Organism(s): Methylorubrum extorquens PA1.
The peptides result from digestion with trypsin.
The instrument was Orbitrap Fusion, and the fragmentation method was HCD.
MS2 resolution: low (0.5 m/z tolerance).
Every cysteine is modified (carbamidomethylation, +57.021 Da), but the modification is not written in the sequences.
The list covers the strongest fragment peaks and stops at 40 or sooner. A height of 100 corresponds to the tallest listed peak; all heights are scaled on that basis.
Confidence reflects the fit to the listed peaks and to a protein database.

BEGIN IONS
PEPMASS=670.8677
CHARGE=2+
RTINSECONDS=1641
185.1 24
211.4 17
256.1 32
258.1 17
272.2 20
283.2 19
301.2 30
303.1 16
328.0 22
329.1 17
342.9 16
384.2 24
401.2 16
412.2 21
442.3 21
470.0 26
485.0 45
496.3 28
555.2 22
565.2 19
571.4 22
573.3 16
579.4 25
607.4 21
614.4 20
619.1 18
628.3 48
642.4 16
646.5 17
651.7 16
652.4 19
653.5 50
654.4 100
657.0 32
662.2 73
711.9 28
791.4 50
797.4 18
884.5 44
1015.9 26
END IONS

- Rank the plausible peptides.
  #1 LAAALSAEERGPR [99%]

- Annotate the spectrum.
  m/z 272.2: y2
m/z 614.4: y5
m/z 185.1: b2
m/z 256.1: b3
m/z 797.4: y7-NH3
m/z 412.2: a5
m/z 662.2: precursor-H2O²⁺

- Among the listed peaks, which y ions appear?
  y2 and y5.

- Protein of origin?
  4-alpha-glucanotransferase (KEC54_15260, A0AAX3W919), residues 694 to 706 (other genes whose proteins hold it: 1).